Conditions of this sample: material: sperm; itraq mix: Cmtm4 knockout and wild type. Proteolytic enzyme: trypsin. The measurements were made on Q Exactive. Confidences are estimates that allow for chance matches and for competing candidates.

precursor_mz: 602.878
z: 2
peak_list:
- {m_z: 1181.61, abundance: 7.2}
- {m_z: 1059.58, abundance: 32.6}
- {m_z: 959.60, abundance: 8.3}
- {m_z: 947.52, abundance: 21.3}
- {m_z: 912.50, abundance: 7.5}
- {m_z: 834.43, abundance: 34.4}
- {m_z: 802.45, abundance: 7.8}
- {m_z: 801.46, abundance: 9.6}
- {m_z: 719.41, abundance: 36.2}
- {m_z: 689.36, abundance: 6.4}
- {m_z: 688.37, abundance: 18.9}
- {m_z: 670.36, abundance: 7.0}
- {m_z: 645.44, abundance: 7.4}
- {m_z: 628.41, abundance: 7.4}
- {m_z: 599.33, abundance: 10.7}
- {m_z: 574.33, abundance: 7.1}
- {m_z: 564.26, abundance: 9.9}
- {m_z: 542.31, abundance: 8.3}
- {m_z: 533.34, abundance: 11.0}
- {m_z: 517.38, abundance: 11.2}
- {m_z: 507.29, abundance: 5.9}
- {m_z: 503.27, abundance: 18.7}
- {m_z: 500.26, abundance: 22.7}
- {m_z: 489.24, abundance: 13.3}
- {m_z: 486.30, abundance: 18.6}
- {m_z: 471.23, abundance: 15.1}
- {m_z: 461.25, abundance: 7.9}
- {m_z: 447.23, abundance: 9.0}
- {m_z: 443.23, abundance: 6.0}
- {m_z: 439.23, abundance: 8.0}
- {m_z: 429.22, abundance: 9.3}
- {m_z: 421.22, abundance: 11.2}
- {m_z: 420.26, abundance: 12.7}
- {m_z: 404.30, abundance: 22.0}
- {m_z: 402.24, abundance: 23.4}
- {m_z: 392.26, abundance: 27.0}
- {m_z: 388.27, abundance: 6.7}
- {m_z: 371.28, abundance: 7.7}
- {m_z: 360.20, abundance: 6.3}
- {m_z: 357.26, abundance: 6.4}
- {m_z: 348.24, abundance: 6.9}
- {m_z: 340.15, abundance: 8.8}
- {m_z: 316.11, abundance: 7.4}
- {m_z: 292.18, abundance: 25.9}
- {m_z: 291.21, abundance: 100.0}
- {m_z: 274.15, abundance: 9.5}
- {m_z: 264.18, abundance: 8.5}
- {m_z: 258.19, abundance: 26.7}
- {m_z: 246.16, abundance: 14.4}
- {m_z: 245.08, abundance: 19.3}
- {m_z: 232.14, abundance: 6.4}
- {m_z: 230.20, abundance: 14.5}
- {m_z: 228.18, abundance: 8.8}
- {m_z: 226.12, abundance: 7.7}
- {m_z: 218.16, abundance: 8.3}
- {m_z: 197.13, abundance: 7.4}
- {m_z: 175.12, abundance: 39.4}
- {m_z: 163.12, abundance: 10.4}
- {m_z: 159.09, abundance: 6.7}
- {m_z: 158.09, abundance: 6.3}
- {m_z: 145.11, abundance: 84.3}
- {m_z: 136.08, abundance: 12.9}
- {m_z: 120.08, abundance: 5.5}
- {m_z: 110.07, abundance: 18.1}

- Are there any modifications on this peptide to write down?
  Yes, specifically an iTRAQ 4-plex tag on the N-terminus and an iTRAQ 4-plex tag on K8.

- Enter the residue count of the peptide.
  8 amino acid residues.

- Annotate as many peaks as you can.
  291.21 is y1 +K(itraq4); 404.30 is y2 +I; 517.38 is y3 +L; 645.44 is y4 +Q; 959.60 is y7 +NSL; 246.16 is b1 +(itraq4)-T; 360.20 is b2 +N; 447.23 is b3 +S; 688.37 is b5 +LQ; 801.46 is b6 +L; 628.41 is y4-NH3; 429.22 is b3-H2O; 542.31 is b4-H2O; 670.36 is b5-H2O; 218.16 is a1; 145.11 is cleaved tag

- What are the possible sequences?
  (itraq4)-TNSLQLIK(itraq4)
Est. probability: 0.99
Other candidates: nothing close

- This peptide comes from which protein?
  Dynein axonemal heavy chain 7 (Dnah7b, L7N1Y0), residues 3051 to 3058; it is shared, with other genes numbering 2.

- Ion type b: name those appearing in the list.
  b1, b2, b3, b5 and b6.